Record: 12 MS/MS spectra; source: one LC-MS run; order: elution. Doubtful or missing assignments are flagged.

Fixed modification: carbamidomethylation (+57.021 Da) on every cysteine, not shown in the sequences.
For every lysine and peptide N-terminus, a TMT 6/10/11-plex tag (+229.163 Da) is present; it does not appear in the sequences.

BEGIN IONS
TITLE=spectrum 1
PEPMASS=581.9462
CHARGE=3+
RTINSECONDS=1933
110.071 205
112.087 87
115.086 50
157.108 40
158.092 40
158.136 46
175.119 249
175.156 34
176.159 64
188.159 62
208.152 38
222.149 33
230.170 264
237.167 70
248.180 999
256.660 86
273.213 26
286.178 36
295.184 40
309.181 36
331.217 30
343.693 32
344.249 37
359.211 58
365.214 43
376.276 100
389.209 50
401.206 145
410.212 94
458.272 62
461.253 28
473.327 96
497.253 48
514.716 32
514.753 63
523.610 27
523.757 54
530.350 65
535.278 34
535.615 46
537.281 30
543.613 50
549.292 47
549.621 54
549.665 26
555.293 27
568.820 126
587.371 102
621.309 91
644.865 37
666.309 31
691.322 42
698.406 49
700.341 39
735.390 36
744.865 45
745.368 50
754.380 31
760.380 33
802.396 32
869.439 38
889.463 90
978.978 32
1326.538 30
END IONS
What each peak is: 376.276 (y1); 473.327 (y2); 237.167 (y2++); 530.350 (y3); 587.371 (y4); 222.149 (b2++); 309.181 (b4++); 514.716 (b7++); 698.406 (y5-H2O); 256.660 (b3-H2O++); 343.693 (b5-H3PO4++); 401.206 (b6-H3PO4++); 549.292 (precursor-H3PO4+++); 112.087 (R-NH3 immonium); 230.170 (tag ion)
Possible sequences:
  RGSSS[Phospho]DEEGGPK, 55%
  RGS[Phospho]SSDEEGGPK, 40%

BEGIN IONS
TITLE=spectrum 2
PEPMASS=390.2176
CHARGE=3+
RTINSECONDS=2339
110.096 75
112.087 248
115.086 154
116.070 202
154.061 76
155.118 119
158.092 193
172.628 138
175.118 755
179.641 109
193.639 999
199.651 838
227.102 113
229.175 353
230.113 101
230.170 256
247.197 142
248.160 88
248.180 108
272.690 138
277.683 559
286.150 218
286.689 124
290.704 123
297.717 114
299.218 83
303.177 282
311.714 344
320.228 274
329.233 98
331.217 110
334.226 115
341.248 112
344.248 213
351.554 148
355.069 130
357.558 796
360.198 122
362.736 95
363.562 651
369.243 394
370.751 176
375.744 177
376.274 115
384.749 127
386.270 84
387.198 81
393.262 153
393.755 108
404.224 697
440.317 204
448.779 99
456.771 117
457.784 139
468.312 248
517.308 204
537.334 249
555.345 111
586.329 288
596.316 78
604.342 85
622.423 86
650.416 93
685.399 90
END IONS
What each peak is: 175.118 (y1); 303.177 (y2); 404.224 (y3); 517.308 (y4); 386.270 (b1); 193.639 (b1++); 158.092 (y1-NH3); 286.150 (y2-NH3); 387.198 (y3-NH3); 586.329 (y5-H3PO4); 685.399 (y6-H3PO4); 468.312 (b2-NH3); 277.683 (b3-H3PO4++); 334.226 (b4-H3PO4++); 384.749 (b5-H3PO4++); 448.779 (b6-H3PO4++); 357.558 (precursor-H3PO4+++); 230.113 (int. TQ); 112.087 (R-NH3 immonium); 230.170 (tag ion)
Possible sequences:
  RVS[Phospho]LTQR, 99%

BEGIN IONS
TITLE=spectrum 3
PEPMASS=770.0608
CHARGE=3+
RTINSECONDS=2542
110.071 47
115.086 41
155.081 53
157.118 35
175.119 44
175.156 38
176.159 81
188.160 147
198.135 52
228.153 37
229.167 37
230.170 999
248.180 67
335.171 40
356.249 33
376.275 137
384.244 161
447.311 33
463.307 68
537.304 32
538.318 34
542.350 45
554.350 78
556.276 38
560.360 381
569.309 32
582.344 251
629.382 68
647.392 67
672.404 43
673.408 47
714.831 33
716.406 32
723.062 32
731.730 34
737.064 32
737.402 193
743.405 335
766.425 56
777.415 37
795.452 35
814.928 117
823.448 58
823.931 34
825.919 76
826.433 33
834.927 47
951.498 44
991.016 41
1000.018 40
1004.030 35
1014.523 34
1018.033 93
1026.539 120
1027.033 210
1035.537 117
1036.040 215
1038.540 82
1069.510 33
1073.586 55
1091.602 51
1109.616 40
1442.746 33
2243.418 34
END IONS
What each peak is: 376.275 (y1); 463.307 (y2); 560.360 (y3); 647.392 (y4); 384.244 (b2); 582.344 (b4); 766.425 (b6); 823.448 (b7); 1038.540 (b9); 542.350 (y3-H2O); 629.382 (y4-H2O); 1073.586 (y9-H3PO4); 814.928 (y15-H3PO4++); 825.919 (b16-H3PO4++); 356.249 (a2); 554.350 (a4); 795.452 (a7); 737.402 (precursor-H3PO4+++); 230.170 (tag ion)
Possible sequences:
  PGPTPSGTNVGS[Phospho]SGRSPSK, 35%
  PGPTPSGTNVGSSGRS[Phospho]PSK, 30%
  PGPTPSGTNVGSS[Phospho]GRSPSK, 30%

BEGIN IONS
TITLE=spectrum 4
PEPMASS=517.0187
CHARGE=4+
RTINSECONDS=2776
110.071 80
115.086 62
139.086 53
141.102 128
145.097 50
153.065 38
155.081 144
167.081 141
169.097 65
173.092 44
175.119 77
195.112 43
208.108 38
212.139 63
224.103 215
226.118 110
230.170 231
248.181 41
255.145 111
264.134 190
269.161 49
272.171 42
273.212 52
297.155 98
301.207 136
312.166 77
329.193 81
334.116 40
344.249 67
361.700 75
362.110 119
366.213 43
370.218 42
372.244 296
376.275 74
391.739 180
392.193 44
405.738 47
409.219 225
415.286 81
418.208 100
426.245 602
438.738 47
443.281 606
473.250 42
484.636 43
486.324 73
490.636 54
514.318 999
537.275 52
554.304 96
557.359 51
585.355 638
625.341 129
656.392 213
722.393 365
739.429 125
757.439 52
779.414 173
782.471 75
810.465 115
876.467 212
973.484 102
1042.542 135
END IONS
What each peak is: 175.119 (y1); 272.171 (y2); 329.193 (y3); 426.245 (y4); 554.304 (y5); 625.341 (y6); 722.393 (y7); 361.700 (y7++); 779.414 (y8); 876.467 (y9); 438.738 (y9++); 301.207 (b1); 372.244 (b2); 443.281 (b3); 514.318 (b4); 585.355 (b5); 656.392 (b6); 757.439 (b7); 255.145 (y2-NH3); 312.166 (y3-NH3); 409.219 (y4-NH3); 537.275 (y5-NH3); 473.250 (y10-H3PO4++); 1042.542 (y11-H3PO4); 739.429 (b7-H2O); 810.465 (b8-H2O); 273.212 (a1); 344.249 (a2); 415.286 (a3); 486.324 (a4); 557.359 (a5); 141.102 (int. AP-CO); 145.097 (int. AT-CO); 155.081 (int. PG); 169.097 (int. AP); 173.092 (int. AT); 195.112 (int. PP); 226.118 (int. QP); 297.155 (int. PAQ); 362.110 (int. PPS[Phospho]); 230.170 (tag ion)
Possible sequences:
  AAAAAATAPPS[Phospho]PGPAQPGPR, 95%

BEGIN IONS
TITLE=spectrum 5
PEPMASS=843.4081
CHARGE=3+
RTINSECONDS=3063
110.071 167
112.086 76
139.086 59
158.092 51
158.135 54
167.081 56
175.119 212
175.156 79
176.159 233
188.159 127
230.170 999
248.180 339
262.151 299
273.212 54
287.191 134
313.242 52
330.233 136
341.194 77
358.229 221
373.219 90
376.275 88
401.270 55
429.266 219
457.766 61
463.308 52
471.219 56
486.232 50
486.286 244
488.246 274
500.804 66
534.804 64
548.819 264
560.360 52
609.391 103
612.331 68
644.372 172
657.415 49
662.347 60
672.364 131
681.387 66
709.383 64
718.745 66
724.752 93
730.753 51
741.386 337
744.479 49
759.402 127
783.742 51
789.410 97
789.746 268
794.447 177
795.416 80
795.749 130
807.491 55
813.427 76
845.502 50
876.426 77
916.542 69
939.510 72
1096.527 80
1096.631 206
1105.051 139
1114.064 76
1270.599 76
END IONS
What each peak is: 175.119 (y1); 262.151 (y2); 488.246 (y4); 845.502 (y5); 916.542 (y6); 287.191 (b1); 358.229 (b2); 429.266 (b3); 486.286 (b4); 672.364 (b5); 759.402 (b6); 158.092 (y1-NH3); 471.219 (y4-NH3); 1096.631 (y8-CH4SO); 741.386 (b6-H2O); 1270.599 (b12-H3PO4); 330.233 (a2); 401.270 (a3); 644.372 (a5); 112.086 (R-NH3 immonium); 230.170 (tag ion)
Possible sequences:
  GAAGWSPSS[Phospho]SGNPM[Oxidation]AKPESR, 35%
  GAAGWSPSSS[Phospho]GNPM[Oxidation]AKPESR, 30%
  GAAGWSPS[Phospho]SSGNPM[Oxidation]AKPESR, 30%
  GAAGWS[Phospho]PSSSGNPM[Oxidation]AKPESR, 10%

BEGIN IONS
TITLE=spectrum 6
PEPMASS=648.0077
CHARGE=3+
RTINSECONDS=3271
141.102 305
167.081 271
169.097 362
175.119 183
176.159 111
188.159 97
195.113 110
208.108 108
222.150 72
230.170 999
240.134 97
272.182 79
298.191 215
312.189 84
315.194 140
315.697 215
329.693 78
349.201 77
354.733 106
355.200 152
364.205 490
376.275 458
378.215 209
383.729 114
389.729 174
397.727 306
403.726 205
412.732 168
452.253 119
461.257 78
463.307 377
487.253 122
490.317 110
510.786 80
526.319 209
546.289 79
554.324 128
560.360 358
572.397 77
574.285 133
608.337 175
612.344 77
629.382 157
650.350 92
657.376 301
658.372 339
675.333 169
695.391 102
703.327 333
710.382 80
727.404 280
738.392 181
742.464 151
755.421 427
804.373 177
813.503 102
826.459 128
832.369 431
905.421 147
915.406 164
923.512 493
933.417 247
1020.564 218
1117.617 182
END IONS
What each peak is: 175.119 (y1); 755.421 (y6); 378.215 (y6++); 826.459 (y7); 923.512 (y8); 1020.564 (y9); 510.786 (y9++); 1117.617 (y10); 222.150 (b2++); 329.693 (b4++); 738.392 (y6-NH3); 554.324 (b3-NH3); 727.404 (b5-H3PO4); 364.205 (b5-H3PO4++); 412.732 (b6-H3PO4++); 461.257 (b7-H3PO4++); 230.170 (tag ion)
Possible sequences:
  RGQSS[Phospho]PPPAPPICLR, 75%
  RGQS[Phospho]SPPPAPPICLR, 15%

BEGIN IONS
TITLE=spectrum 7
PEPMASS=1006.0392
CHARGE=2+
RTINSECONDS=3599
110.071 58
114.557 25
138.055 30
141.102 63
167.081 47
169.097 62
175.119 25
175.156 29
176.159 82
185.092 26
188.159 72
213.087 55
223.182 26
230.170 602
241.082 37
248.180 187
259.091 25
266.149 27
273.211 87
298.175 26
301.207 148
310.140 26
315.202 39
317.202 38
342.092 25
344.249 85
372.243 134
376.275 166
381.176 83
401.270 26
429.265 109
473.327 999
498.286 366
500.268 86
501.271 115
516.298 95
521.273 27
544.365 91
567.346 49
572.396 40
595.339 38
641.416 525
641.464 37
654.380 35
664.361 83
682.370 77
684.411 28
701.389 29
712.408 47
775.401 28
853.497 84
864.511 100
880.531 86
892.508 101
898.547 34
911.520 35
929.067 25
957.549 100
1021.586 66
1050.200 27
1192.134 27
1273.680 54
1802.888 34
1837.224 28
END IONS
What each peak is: 376.275 (y1); 473.327 (y2); 544.365 (y3); 641.416 (y4); 853.497 (y6); 1021.586 (y8); 301.207 (b1); 372.243 (b2); 429.265 (b3); 516.298 (b4); 498.286 (b4-H2O); 595.339 (b5-H2O); 682.370 (b6-H3PO4); 892.508 (b8-H3PO4); 273.211 (a1); 344.249 (a2); 401.270 (a3); 141.102 (int. PA-CO); 167.081 (int. SP-H2O); 169.097 (int. PA); 185.092 (int. SP); 213.087 (int. PD); 266.149 (int. PAP); 310.140 (int. PDP); 381.176 (int. PAPD); 230.170 (tag ion)
Possible sequences:
  AAGSPS[Phospho]PLPAPDPAPK, 85%
  AAGS[Phospho]PSPLPAPDPAPK, 10%

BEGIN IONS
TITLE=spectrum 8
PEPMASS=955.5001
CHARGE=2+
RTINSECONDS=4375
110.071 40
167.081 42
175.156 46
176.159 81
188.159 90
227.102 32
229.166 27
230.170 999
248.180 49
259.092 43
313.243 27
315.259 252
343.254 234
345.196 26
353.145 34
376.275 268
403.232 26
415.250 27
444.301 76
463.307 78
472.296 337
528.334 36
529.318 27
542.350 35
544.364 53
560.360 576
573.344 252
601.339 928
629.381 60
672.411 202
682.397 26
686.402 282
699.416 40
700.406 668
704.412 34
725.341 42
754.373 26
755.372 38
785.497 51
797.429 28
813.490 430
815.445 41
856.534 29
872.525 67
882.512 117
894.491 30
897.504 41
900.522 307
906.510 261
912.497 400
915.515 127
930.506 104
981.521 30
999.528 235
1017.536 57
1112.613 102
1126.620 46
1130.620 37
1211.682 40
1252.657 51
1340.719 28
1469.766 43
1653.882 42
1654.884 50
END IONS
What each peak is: 376.275 (y1); 463.307 (y2); 560.360 (y3); 343.254 (b1); 472.296 (b2); 601.339 (b3); 700.406 (b4); 813.490 (b5); 900.522 (b6); 1126.620 (b8); 542.350 (y3-H2O); 629.381 (y4-H3PO4); 686.402 (y5-H3PO4); 815.445 (y6-H3PO4); 912.497 (y7-H3PO4); 999.528 (y8-H3PO4); 1112.613 (y9-H3PO4); 1211.682 (y10-H3PO4); 1340.719 (y11-H3PO4); 1469.766 (y12-H3PO4); 682.397 (b4-H2O); 882.512 (b6-H2O); 1252.657 (b10-H3PO4); 315.259 (a1); 444.301 (a2); 573.344 (a3); 672.411 (a4); 785.497 (a5); 872.525 (a6); 906.510 (precursor-H3PO4++); 227.102 (int. PE); 259.092 (int. EE); 230.170 (tag ion)
Possible sequences:
  IEEVLSPEGS[Phospho]PSK, 99%

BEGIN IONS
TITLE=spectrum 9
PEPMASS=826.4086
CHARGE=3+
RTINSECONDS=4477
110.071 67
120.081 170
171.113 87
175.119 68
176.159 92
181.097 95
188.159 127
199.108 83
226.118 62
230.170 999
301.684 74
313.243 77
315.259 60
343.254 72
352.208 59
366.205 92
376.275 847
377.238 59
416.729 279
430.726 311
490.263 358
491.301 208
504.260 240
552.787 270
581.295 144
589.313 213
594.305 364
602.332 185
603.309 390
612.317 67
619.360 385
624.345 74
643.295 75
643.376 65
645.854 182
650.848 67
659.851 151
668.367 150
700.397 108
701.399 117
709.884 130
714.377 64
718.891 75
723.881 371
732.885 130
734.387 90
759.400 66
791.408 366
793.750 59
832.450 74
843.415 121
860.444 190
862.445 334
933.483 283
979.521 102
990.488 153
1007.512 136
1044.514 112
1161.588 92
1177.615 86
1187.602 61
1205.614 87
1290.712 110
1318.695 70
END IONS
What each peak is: 376.275 (y1); 491.301 (y2); 619.360 (y3); 734.387 (y4); 791.408 (y5); 862.445 (y6); 933.483 (y7); 377.238 (b1); 602.332 (y3-NH3); 1044.514 (y8-NH3); 301.684 (b3-H3PO4++); 366.205 (b4-H3PO4++); 860.444 (b5-H3PO4); 430.726 (b5-H3PO4++); 1007.512 (b6-H3PO4); 504.260 (b6-H3PO4++); 552.787 (b7-H3PO4++); 1205.614 (b8-H3PO4); 603.309 (b8-H3PO4++); 643.295 (b8-H2O++); 1318.695 (b9-H3PO4); 659.851 (b9-H3PO4++); 723.881 (b10-H3PO4++); 759.400 (b11-H3PO4++); 793.750 (precursor-H3PO4+++); 171.113 (int. PT-CO); 181.097 (int. PT-H2O); 199.108 (int. PT); 120.081 (F immonium); 230.170 (tag ion)
Possible sequences:
  FS[Phospho]REEFPTLQAAGDQDK, 99%

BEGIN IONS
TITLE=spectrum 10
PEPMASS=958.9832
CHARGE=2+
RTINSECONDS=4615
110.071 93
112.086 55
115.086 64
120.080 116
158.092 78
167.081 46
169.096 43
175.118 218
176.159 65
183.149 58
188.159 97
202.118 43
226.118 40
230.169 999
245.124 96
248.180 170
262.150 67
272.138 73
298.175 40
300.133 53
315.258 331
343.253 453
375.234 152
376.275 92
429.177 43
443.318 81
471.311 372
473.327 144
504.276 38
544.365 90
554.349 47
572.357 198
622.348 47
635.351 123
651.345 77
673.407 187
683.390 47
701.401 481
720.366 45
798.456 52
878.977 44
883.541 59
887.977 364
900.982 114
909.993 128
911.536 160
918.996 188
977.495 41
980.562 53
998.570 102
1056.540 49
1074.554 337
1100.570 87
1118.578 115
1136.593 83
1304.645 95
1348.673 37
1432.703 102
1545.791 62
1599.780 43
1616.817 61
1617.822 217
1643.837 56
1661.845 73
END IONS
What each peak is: 175.118 (y1); 262.150 (y2); 375.234 (y3); 504.276 (y4); 651.345 (y5); 343.253 (b1); 471.311 (b2); 572.357 (b3); 701.401 (b4); 798.456 (b5); 911.536 (b6); 998.570 (b7); 158.092 (y1-NH3); 245.124 (y2-NH3); 720.366 (y6-H3PO4); 1118.578 (y10-H3PO4); 1348.673 (y12-H3PO4); 554.349 (b3-H2O); 683.390 (b4-H2O); 980.562 (b7-H2O); 315.258 (a1); 443.318 (a2); 544.365 (a3); 673.407 (a4); 883.541 (a6); 909.993 (precursor-H3PO4++); 298.175 (int. PLS); 112.086 (R-NH3 immonium); 120.080 (F immonium); 230.169 (tag ion)
Possible sequences:
  LQTEPLSTS[Phospho]FEISR, 95%

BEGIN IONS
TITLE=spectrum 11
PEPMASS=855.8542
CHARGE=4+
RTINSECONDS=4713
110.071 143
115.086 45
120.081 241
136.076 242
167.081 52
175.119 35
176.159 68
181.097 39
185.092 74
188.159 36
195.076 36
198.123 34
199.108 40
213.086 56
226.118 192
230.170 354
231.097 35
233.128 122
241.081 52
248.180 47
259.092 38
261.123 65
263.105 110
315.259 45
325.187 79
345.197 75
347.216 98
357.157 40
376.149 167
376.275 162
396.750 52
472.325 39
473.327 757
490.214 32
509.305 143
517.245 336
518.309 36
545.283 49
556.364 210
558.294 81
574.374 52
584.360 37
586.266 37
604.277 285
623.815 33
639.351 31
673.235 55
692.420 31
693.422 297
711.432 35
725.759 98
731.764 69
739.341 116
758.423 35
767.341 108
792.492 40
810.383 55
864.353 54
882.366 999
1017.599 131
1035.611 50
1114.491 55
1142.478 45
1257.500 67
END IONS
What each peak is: 376.275 (y1); 473.327 (y2); 558.294 (y7++); 623.815 (y8++); 345.197 (b1); 517.245 (b3); 604.277 (b4); 767.341 (b5); 882.366 (b6); 1142.478 (b8); 1257.500 (b9); 556.364 (y3-H3PO4); 693.422 (y4-H3PO4); 347.216 (y4-H3PO4++); 792.492 (y5-H3PO4); 396.750 (y5-H3PO4++); 1017.599 (y7-H3PO4); 509.305 (y7-H3PO4++); 639.351 (y9-H3PO4++); 586.266 (b4-H2O); 864.353 (b6-H2O); 739.341 (a5); 1114.491 (a8); 185.092 (int. DP-CO); 198.123 (int. PQ-CO); 213.086 (int. DP); 226.118 (int. PQ); 231.097 (int. TE); 233.128 (int. PY-CO); 241.081 (int. EE-H2O); 259.092 (int. EE); 261.123 (int. PY); 325.187 (int. PQV); 357.157 (int. MPQ); 376.149 (int. YDP); 110.071 (H immonium); 120.081 (F immonium); 136.076 (Y immonium); 230.170 (tag ion)
Possible sequences:
  DGDSYDPYDFS[Phospho]DTEEEMPQVHT[Phospho]PK, 55%
  DGDSYDPYDFSDT[Phospho]EEEMPQVHT[Phospho]PK, 40%

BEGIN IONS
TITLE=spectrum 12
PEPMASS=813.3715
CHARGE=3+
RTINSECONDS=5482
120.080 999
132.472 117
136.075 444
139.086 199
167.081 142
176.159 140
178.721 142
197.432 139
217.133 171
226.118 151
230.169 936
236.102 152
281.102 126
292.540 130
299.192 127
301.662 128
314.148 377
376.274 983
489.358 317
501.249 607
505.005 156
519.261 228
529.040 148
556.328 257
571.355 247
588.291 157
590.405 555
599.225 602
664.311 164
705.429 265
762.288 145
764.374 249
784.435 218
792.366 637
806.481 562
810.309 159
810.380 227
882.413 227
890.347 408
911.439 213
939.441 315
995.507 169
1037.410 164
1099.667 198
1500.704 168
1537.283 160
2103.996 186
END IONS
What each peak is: 376.274 (y1); 489.358 (y2); 590.405 (y3); 705.429 (y4); 806.481 (y5); 599.225 (b3); 762.288 (b4); 890.347 (b5); 1037.410 (b6); 911.439 (y13-H2O++); 501.249 (b3-H3PO4); 664.311 (b4-H3PO4); 792.366 (b5-H3PO4); 939.441 (b6-H3PO4); 120.080 (F immonium); 136.075 (Y immonium); 230.169 (tag ion)
Possible sequences:
  S[Phospho]SDYQFPSS[Phospho]PFTDTLK, 50%
  SS[Phospho]DYQFPSS[Phospho]PFTDTLK, 30%
  S[Phospho]SDYQFPS[Phospho]SPFTDTLK, 15%
  SS[Phospho]DYQFPS[Phospho]SPFTDTLK, 5%

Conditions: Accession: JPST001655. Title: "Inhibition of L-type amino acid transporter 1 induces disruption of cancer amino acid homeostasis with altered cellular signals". In terms of species, the sample is from Homo sapiens. The sample: material: biliary tract cancer cells; strain: KKU-213; time: 30 min; extract: Fe(III)-IMAC phosphopeptide enrichment. Digest: trypsin. Mass spectrometer used: Q Exactive.